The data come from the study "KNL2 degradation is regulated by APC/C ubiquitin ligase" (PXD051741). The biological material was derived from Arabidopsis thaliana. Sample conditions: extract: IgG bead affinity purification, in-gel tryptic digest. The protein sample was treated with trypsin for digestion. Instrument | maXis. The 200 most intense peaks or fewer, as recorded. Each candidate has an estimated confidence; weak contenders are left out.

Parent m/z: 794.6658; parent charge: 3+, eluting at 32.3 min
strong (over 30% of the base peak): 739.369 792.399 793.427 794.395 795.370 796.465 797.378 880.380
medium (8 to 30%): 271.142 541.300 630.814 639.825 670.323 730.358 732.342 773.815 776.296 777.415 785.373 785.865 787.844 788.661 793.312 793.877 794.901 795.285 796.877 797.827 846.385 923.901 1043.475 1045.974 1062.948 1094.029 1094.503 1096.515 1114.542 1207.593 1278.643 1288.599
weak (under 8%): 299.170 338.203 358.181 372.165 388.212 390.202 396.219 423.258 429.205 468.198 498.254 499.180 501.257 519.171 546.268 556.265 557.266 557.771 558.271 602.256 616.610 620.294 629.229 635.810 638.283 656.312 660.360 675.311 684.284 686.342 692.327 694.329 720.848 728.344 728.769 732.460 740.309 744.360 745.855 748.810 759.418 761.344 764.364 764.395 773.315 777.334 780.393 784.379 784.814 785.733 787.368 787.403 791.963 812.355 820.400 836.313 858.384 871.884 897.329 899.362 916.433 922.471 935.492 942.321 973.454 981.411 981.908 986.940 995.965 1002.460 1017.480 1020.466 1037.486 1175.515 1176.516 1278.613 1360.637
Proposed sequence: QEYDSPDSGDSSPPHSC[Carbamidomethyl]FIEK (prob. 90%)
Molecular formula: C100H144N26O40S
Bond coverage: 7 of 20
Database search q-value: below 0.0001
Measured neutral mass: 2380.976 Da
Residues the ladder does not order: Q1-E2, P6-D10, P14-K21
Explained peaks: {"1017.480": "y8", "1114.542": "y9", "557.771": "y9²⁺", "1288.599": "y11", "880.380": "y16²⁺", "923.901": "y17²⁺", "981.411": "y18²⁺", "1062.948": "y19²⁺", "1096.515": "y9-H2O", "871.884": "y16-NH3²⁺", "519.171": "b4-NH3", "788.661": "precursor-H2O³⁺", "558.271": "y9²⁺ iso1", "981.908": "y18²⁺ iso1"}